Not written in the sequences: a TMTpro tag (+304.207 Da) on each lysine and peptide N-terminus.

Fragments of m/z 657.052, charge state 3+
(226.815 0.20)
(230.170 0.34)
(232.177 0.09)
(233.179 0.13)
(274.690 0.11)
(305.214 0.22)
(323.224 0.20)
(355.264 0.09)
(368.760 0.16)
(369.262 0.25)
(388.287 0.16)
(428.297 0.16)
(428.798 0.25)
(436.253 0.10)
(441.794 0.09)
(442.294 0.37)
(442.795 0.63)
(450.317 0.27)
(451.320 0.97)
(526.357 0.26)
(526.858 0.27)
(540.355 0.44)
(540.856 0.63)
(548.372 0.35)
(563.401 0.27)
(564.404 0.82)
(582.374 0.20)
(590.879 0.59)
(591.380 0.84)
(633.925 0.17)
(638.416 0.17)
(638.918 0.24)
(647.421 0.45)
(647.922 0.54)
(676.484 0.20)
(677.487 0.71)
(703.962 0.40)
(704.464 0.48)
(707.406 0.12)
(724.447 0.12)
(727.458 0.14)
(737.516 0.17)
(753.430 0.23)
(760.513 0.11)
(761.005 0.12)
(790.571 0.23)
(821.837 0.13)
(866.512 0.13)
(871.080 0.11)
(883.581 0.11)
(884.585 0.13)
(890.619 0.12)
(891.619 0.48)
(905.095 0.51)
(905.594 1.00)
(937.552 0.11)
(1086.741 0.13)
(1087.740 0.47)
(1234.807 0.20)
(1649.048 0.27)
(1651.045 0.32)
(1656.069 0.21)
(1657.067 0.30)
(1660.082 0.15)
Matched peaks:
  451.320 y1
  548.372 y2
  274.690 y2 2+
  436.253 b1
  753.430 b4
  866.512 b5
  937.552 b6
  305.214 intact tag
Sequence: MLFGLAQEGVAPK
Conf.: 90%
Other possibilities: none close
Calculated monoisotopic mass: 1968.1363 Da | Intensity explained: 12% | Bonds covered: 6 of 12 | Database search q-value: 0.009 | Measured neutral mass: 1968.134 Da | Order taken from the database: L2-G4, Q7-A11
Probable co-eluting peptide: KFPVTILLK [z=3] - y2 564.404, y3 677.487, y4 790.571, b2 884.585, y5 891.619, y7 1087.740, y8 1234.807

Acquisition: Cleavage enzyme: trypsin. The measurements were made on Orbitrap Fusion Lumos.